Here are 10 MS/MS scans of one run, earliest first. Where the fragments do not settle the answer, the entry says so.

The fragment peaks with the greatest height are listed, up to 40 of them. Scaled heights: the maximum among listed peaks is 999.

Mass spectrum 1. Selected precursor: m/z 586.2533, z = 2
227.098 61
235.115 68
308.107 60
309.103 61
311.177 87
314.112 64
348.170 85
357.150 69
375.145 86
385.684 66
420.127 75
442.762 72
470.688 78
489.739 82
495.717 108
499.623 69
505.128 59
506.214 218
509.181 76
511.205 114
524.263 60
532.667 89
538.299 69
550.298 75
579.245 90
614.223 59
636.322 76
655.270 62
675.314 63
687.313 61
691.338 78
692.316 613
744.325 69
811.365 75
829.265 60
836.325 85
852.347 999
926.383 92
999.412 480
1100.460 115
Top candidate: ATFC[+57.0215]SVDTDR
Probability: 99%
Chemical formula: C47H74N14O19S
Residues the ladder does not order: S5-V6, D7-R10
Assignments:
852.347 → y7
692.316 → y6
999.412 → y8
506.214 → y4
1100.460 → y9
308.107 → int. FC[+57.0215]

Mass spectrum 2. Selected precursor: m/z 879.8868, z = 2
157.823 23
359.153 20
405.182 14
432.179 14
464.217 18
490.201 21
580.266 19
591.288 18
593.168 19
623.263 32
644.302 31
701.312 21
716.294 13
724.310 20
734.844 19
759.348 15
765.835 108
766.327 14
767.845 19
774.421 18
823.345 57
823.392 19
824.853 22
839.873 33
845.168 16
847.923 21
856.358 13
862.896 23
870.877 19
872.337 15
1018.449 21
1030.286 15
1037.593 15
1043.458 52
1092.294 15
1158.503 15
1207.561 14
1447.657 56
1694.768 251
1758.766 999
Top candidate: IDEDKDGYVTAEEM[+15.9949]K
Probability: 99%
Chemical formula: C73H115N17O31S
Residues the ladder does not order: D4-K5, G7-Y8, E12-K15
Assignments:
1758.766 → p
765.835 → y13++
823.345 → y14++
1043.458 → y9
623.263 → y5
701.312 → y12++
1018.449 → b9-NH3
724.310 → y6
823.392 → y7
870.877 → p-H2O++
1158.503 → y10
1207.561 → b11
405.182 → y3-H2O

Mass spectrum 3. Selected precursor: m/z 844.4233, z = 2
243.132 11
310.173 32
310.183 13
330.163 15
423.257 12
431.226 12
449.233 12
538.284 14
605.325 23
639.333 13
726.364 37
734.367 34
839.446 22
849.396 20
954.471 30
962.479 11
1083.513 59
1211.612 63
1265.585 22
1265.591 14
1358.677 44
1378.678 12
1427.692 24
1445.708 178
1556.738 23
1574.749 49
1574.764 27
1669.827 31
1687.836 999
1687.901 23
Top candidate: LESFKEDLSTDIYK
Probability: 99%
Chemical formula: C76H118N16O27
Residues the ladder does not order: Y13-K14
Assignments:
1687.836 → p
1445.708 → y12
1211.612 → y10
1083.513 → y9
1358.677 → y11
726.364 → y6
734.367 → b6
310.173 → y2
954.471 → y8
1574.764 → y13
1427.692 → y12-H2O
1556.738 → y13-H2O
605.325 → b5
839.446 → y7
849.396 → b7
330.163 → b3
538.284 → y4
1265.591 → b11
639.333 → y5
423.257 → y3
1378.678 → b12
243.132 → b2
962.479 → b8

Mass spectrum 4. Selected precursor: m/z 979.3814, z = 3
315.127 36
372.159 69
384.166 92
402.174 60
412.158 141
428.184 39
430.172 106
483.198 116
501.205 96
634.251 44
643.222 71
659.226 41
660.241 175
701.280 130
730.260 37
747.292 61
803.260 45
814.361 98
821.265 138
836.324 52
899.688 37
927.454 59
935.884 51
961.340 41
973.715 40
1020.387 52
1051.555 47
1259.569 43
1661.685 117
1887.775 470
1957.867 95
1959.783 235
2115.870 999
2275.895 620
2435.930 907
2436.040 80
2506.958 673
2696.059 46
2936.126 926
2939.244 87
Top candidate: EGGWAC[+57.0215]C[+57.0215]PMPEAVC[+57.0215]C[+57.0215]EDLIHC[+57.0215]C[+57.0215]PK
Probability: 90%
Chemical formula: C119H182N34O39S7
Residues the ladder does not order: E1-W4, P8-M9, P10-E11, A12-D17, H20-K24
Assignments:
2115.870 → y17
2936.126 → p
2435.930 → y19
2506.958 → y20
2275.895 → y18
1887.775 → y15
412.158 → b4-H2O
821.265 → b7
701.280 → y5
1661.685 → y13
483.198 → b5-H2O
430.172 → b4
814.361 → y6
501.205 → b5
643.222 → b6-H2O
402.174 → a4
927.454 → y7
935.884 → y15-NH3++
803.260 → b7-H2O
973.715 → p-NH3+++

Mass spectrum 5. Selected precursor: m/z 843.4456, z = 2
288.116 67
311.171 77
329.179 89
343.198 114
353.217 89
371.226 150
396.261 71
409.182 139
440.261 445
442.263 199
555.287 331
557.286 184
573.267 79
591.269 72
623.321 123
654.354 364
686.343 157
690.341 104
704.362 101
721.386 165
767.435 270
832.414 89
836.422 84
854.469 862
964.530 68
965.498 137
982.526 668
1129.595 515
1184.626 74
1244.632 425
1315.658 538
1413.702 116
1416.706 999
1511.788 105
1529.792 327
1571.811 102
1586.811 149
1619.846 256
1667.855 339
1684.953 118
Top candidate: VGITADFQSLVDGHVK
Probability: 99%
Chemical formula: C75H120N20O24
Residues the ladder does not order: G13-K16
Assignments:
1416.706 → y13
854.469 → y8
982.526 → y9
1315.658 → y12
1129.595 → y10
440.261 → y4
1244.632 → y11
654.354 → y6
555.287 → y5
1529.792 → y14
767.435 → y7
442.263 → b5
557.286 → b6
686.343 → b7-H2O
371.226 → b4
1586.811 → y15
409.182 → int. VDGH
965.498 → y9-NH3
343.198 → int. GITA
1511.788 → y14-H2O
704.362 → b7
832.414 → b8
329.179 → int. QSL
353.217 → b4-H2O
311.171 → int. QSL-H2O
288.116 → int. TAD

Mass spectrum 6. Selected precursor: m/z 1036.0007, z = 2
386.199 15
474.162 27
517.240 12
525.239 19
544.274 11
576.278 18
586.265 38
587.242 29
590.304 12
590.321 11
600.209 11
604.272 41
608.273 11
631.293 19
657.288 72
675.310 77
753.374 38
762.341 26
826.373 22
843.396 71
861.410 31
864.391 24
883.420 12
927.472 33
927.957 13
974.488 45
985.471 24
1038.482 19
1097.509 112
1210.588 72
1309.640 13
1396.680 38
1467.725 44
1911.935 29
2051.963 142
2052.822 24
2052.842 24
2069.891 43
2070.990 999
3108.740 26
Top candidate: SMTGNLASVINTEYSDQIK
Probability: 90%
Chemical formula: C87H143N23O33S
Residues the ladder does not order: S1-L6, N11-E13, Y14-K19
Assignments:
2070.990 → p
1097.509 → y9
675.310 → b7
1210.588 → y10
843.396 → b9-H2O
974.488 → b10
1467.725 → y13
604.272 → b6
586.265 → b6-H2O
1396.680 → y12
753.374 → y6
861.410 → b9
587.242 → b6-NH3
474.162 → b5-NH3
762.341 → b8
576.278 → a6
386.199 → int. TGNL

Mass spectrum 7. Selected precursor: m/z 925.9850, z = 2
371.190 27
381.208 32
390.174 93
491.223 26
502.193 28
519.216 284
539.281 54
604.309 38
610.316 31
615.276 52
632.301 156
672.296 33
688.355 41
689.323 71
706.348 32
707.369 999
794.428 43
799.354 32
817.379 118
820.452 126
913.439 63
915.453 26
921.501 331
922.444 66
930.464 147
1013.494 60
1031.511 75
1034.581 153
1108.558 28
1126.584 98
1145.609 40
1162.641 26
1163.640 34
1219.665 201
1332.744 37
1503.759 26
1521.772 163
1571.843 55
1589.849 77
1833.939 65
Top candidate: NFQELGQITIPAGTFSK
Probability: 99%
Chemical formula: C84H131N21O26
Residues the ladder does not order: N1-F2, G13-T14, F15-K17
Assignments:
707.369 → y7
921.501 → y9
519.216 → b4
1219.665 → y12
632.301 → b5
1034.581 → y10
930.464 → b8
820.452 → y8
817.379 → b7
1126.584 → b10-H2O
390.174 → b3
1589.849 → y15
1031.511 → b9
689.323 → b6
913.439 → b8-NH3
1013.494 → b9-H2O
1571.843 → y15-H2O
539.281 → y5
615.276 → b5-NH3
1145.609 → y11-NH3
604.309 → a5
1332.744 → y13
1163.640 → y11 iso1
672.296 → b6-NH3
381.208 → y3
610.316 → y6
502.193 → b4-NH3
371.190 → int. QEL
491.223 → a4
1162.641 → y11

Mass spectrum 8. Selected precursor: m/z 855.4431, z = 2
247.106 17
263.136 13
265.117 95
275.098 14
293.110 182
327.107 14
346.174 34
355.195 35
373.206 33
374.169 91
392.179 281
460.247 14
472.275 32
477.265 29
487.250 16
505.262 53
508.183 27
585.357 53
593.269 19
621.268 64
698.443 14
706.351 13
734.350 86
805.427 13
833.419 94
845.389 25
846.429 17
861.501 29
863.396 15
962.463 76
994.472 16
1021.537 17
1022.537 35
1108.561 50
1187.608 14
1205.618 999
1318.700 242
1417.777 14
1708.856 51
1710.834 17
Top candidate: EYVLPSC[+57.0215]YILVEPK
Probability: 99%
Chemical formula: C80H124N16O23S
Residues the ladder does not order: E1-Y2, E12-K14
Assignments:
1205.618 → y10
392.179 → b3
1318.700 → y11
293.110 → b2
265.117 → a2
374.169 → b3-H2O
734.350 → int. PSC[+57.0215]YIL
621.268 → int. PSC[+57.0215]YI
505.262 → b4
585.357 → y5
1108.561 → y9
355.195 → y3-H2O
373.206 → y3
472.275 → y4
861.501 → y7
477.265 → a4
508.183 → int. PSC[+57.0215]Y
1021.537 → y8
846.429 → p-H2O++
487.250 → b4-H2O
698.443 → y6
275.098 → b2-H2O
1187.608 → y10-H2O
1417.777 → y12
263.136 → int. YV

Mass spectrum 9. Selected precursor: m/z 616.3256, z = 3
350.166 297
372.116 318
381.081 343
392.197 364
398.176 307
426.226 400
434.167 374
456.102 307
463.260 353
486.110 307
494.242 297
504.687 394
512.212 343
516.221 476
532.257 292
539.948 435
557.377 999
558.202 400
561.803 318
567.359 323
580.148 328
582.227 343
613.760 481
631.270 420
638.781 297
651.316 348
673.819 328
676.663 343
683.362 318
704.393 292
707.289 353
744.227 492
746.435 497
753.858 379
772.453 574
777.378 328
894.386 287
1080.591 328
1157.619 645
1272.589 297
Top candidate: NLYWIDGVNSQIVAVR
Probability: 60%
Assignments:
557.377 → y5
1157.619 → y11
772.453 → y7
1272.589 → b11-H2O

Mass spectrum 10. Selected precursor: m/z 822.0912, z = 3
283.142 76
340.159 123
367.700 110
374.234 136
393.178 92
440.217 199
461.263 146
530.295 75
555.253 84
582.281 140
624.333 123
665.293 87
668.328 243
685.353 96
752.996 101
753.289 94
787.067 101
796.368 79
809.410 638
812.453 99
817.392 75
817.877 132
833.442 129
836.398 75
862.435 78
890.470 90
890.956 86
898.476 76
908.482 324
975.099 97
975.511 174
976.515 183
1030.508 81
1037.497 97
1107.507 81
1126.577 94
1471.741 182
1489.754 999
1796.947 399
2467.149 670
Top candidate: YLYIDPPLPGQGLEVGQYSNIK
Probability: 90%
Chemical formula: C115H174N26O34
Residues the ladder does not order: Y1-Y3, I4-D5, P9-E14, G16-Q17, Y18-S19, N20-K22
Assignments:
1489.754 → y14
809.410 → y7
1796.947 → y17
908.482 → y8
668.328 → b5
440.217 → b3
976.515 → b8 iso1
1471.741 → y14-H2O
975.511 → b8
374.234 → y3
340.159 → int. PGQG
624.333 → y5
367.700 → y6-H2O++
890.470 → y8-H2O
862.435 → b7

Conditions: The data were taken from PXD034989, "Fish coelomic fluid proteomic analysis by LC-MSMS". The protease here was trypsin. Analysis was carried out on timsTOF Pro.